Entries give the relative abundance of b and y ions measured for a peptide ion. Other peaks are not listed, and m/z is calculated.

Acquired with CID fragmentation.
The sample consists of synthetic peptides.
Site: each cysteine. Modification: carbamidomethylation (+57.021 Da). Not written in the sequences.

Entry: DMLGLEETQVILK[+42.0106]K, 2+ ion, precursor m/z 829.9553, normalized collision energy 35
247.075 / 4.00% b(2)
317.218 / 28.00% y(2)
360.159 / 5.00% b(3)
417.180 / 11.00% b(4)
430.302 / 64.01% y(3)
530.264 / 24.00% b(5)
543.386 / 54.98% y(4)
565.327 / 2.00% y(9)^2
621.869 / 2.00% y(10)^2
642.455 / 27.00% y(5)
650.380 / 6.00% y(11)^2
659.307 / 18.01% b(6)
706.922 / 54.98% y(12)^2
756.903 / 1.00% b(13)^2
770.513 / 26.00% y(6)
772.442 / 3.00% y(13)^2
788.349 / 18.01% b(7)
871.561 / 42.99% y(7)
889.397 / 12.00% b(8)
1000.604 / 62.01% y(8)
1017.456 / 14.00% b(9)
1116.524 / 46.00% b(10)
1129.646 / 100.00% y(9)
1229.608 / 68.02% b(11)
1242.730 / 14.00% y(10)
1299.752 / 40.99% y(11)
1342.692 / 31.01% b(12)
1412.836 / 3.00% y(12)
1512.798 / 41.99% b(13)

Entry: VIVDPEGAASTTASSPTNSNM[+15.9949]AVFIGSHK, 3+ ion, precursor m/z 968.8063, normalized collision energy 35
427.255 / 5.00% b(4)
428.225 / 2.00% y(4)
541.309 / 2.00% y(5)
653.350 / 1.00% b(6)
660.822 / 2.00% y(12)^2
688.378 / 3.00% y(6)
710.372 / 1.00% b(7)
711.346 / 1.00% y(13)^2
759.872 / 4.00% y(14)^2
781.409 / 3.00% b(8)
787.446 / 2.00% y(7)
803.388 / 6.00% y(15)^2
846.904 / 7.00% y(16)^2
852.446 / 3.00% b(9)
858.483 / 1.00% y(8)
882.423 / 5.00% y(17)^2
932.947 / 10.00% y(18)^2
939.478 / 2.00% b(10)
983.470 / 4.00% y(19)^2
1026.986 / 11.00% y(20)^2
1040.526 / 4.00% b(11)
1062.505 / 15.00% y(21)^2
1098.024 / 5.00% y(22)^2
1126.534 / 12.00% y(23)^2
1191.056 / 6.00% y(24)^2
1206.594 / 2.00% y(11)
1212.611 / 1.00% b(13)
1239.582 / 100.00% y(25)^2
1297.095 / 46.00% y(26)^2
1299.643 / 1.00% b(14)
1320.636 / 1.00% y(12)
1346.630 / 73.00% y(27)^2
1386.675 / 2.00% b(15)
1403.172 / 1.00% y(28)^2
1518.737 / 1.00% y(14)

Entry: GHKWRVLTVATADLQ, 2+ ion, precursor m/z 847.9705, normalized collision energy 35
260.160 / 2.00% y(2)
375.187 / 1.00% y(3)
446.225 / 2.00% y(4)
489.785 / 1.00% b(8)^2
539.319 / 3.00% b(9)^2
547.272 / 5.00% y(5)
574.838 / 3.00% b(10)^2
618.309 / 13.00% y(6)
625.362 / 3.00% b(11)^2
660.880 / 10.00% b(12)^2
665.363 / 3.00% b(5)
686.883 / 1.00% y(12)^2
717.378 / 5.00% y(7)
718.394 / 50.00% b(13)^2
750.930 / 10.00% y(13)^2
764.431 / 4.00% b(6)
774.936 / 100.00% b(14)^2
818.425 / 7.00% y(8)
819.460 / 6.00% y(14)^2
877.516 / 16.00% b(7)
931.509 / 1.00% y(9)
978.563 / 4.00% b(8)
1077.632 / 45.00% b(9)
1148.669 / 18.01% b(10)
1186.679 / 2.00% y(11)
1249.716 / 5.00% b(11)
1320.754 / 5.00% b(12)
1372.758 / 5.00% y(12)
1435.781 / 6.00% b(13)
1500.853 / 2.00% y(13)
1548.865 / 3.00% b(14)

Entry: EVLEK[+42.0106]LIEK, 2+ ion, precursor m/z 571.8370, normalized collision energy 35
229.118 / 13.00% b(2)
276.155 / 36.01% y(2)
342.202 / 5.00% b(3)
389.239 / 36.01% y(3)
401.239 / 16.00% y(6)^2
457.781 / 100.00% y(7)^2
471.245 / 7.00% b(4)
502.324 / 54.00% y(4)
507.316 / 2.00% y(8)^2
641.350 / 5.00% b(5)
672.429 / 91.99% y(5)
754.435 / 10.00% b(6)
801.472 / 70.02% y(6)
867.519 / 16.00% b(7)
914.556 / 58.98% y(7)
996.561 / 14.00% b(8)

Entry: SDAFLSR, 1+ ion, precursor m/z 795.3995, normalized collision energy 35
274.103 / 1.00% b(3)
421.172 / 1.00% b(4)
522.303 / 1.00% y(4)
534.256 / 1.00% b(5)
593.341 / 100.00% y(5)

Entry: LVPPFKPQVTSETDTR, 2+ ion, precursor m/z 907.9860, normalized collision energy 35
276.167 / 2.00% y(2)
801.910 / 100.00% y(14)^2
1133.543 / 5.00% y(10)
1539.805 / 2.00% b(14)

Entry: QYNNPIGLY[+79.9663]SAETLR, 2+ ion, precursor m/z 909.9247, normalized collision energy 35
292.129 / 1.00% b(2)
389.251 / 10.00% y(3)
406.172 / 1.00% b(3)
518.293 / 7.00% y(4)
520.215 / 4.00% b(4)
545.252 / 1.00% y(9)^2
589.330 / 4.00% y(5)
601.794 / 1.00% y(10)^2
617.268 / 1.00% b(5)
650.321 / 27.00% y(11)^2
676.362 / 15.00% y(6)
707.342 / 7.00% y(12)^2
730.352 / 11.00% b(6)
764.364 / 4.00% y(13)^2
787.373 / 2.00% b(7)
845.895 / 8.00% y(14)^2
900.457 / 79.98% b(8)
919.392 / 34.01% y(7)
1032.476 / 13.00% y(8)
1089.498 / 100.00% y(9)
1143.487 / 2.00% b(9)
1202.582 / 6.00% y(10)
1230.519 / 2.00% b(10)
1299.634 / 39.99% y(11)
1301.556 / 2.00% b(11)
1413.677 / 6.00% y(12)
1430.599 / 2.00% b(12)
1527.720 / 2.00% y(13)
1644.731 / 1.00% b(14)

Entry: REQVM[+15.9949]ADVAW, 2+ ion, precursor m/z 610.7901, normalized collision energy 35
205.097 / 30.00% y(1)
276.134 / 36.01% y(2)
286.151 / 2.00% b(2)
375.203 / 3.00% y(3)
414.210 / 2.00% b(3)
423.692 / 5.00% b(7)^2
473.227 / 35.01% b(8)^2
490.230 / 4.00% y(4)
508.745 / 81.01% b(9)^2
513.278 / 6.00% b(4)
561.267 / 4.00% y(5)
660.313 / 8.00% b(5)
708.302 / 4.00% y(6)
731.350 / 7.00% b(6)
807.371 / 1.00% y(7)
846.377 / 13.00% b(7)
945.446 / 71.00% b(8)
1016.483 / 100.00% b(9)

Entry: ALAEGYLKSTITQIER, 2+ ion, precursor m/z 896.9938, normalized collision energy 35
304.162 / 3.00% y(2)
385.208 / 1.00% b(4)
417.246 / 6.00% y(3)
423.740 / 2.00% b(8)^2
442.230 / 2.00% b(5)
474.261 / 2.00% y(8)^2
538.309 / 4.00% y(9)^2
545.304 / 6.00% y(4)
574.322 / 2.00% b(11)^2
594.851 / 4.00% y(10)^2
605.293 / 13.00% b(6)
646.352 / 21.00% y(5)
676.383 / 5.00% y(11)^2
688.875 / 2.00% b(13)^2
704.893 / 37.99% y(12)^2
718.377 / 13.00% b(7)
745.417 / 3.00% b(14)^2
759.436 / 15.00% y(6)
769.415 / 25.00% y(13)^2
804.933 / 40.99% y(14)^2
809.938 / 2.00% b(15)^2
846.472 / 6.00% b(8)
860.484 / 28.00% y(7)
861.475 / 20.00% y(15)^2
933.504 / 8.00% b(9)
947.516 / 100.00% y(8)
1034.552 / 4.00% b(10)
1075.611 / 56.01% y(9)
1147.636 / 5.00% b(11)
1188.695 / 37.01% y(10)
1248.683 / 2.00% b(12)
1351.758 / 9.00% y(11)
1376.742 / 3.00% b(13)
1408.779 / 15.00% y(12)
1489.826 / 2.00% b(14)
1537.822 / 3.00% y(13)
1608.859 / 3.00% y(14)
1618.869 / 4.00% b(15)